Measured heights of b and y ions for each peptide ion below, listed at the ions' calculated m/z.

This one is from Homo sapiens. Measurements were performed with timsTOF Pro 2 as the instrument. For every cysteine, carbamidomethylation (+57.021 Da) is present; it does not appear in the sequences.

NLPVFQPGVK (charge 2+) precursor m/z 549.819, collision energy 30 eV
1) 400.26/761 y4
2) 424.26/48 b4
3) 528.31/685 y5
4) 675.38/661 y6
5) 774.45/999 y7
6) 871.50/799 y8

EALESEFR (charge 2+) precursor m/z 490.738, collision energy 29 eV
1) 322.19/387 y2
2) 451.23/383 y3
3) 538.26/999 y4
4) 667.30/683 y5
5) 780.39/646 y6
6) 851.43/364 y7

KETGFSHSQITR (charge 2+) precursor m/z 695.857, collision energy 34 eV
1) 258.14/999 b2
2) 389.25/599 y3
3) 563.28/376 b5
4) 604.34/460 y5
5) 650.31/687 b6
6) 787.37/109 b7
7) 828.43/475 y7
8) 1002.46/668 b9
9) 1032.52/440 y9
10) 1133.57/485 y10
11) 1262.61/415 y11